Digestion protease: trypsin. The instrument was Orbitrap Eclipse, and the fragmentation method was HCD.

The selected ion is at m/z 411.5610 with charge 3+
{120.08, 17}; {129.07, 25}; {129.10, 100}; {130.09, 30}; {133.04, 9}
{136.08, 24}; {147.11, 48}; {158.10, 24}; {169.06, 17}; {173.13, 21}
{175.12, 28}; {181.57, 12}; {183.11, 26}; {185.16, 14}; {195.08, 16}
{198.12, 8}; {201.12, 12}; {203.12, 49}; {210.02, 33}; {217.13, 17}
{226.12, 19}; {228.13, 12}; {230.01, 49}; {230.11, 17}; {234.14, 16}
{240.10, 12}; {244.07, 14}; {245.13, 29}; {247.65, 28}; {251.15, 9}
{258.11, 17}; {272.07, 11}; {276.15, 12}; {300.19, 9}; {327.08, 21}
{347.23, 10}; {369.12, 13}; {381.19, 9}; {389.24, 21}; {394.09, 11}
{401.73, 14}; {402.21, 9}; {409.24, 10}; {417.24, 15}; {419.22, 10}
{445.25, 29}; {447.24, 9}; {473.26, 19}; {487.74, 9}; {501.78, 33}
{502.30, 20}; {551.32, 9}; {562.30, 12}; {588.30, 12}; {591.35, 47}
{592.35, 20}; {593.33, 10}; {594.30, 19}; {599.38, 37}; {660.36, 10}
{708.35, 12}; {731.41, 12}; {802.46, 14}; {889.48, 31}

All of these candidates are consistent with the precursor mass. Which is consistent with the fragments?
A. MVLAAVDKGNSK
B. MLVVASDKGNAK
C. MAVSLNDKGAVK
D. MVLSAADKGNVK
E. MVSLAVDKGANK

D. b and y ions with a match: 6 for A, 5 for B, 3 for C, 10 for D and 6 for E.

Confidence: firm, 99%
Annotation: 203.12 (a2), 147.11 (y1), 501.78 (y10 2+), 889.48 (y9), 130.09 (y1-NH3), 445.25 (y9 2+), 417.24 (y4), 802.46 (y8), 401.73 (y8 2+), 731.41 (y7), 660.36 (y6), 551.32 (y11 2+), 300.19 (int(VLS))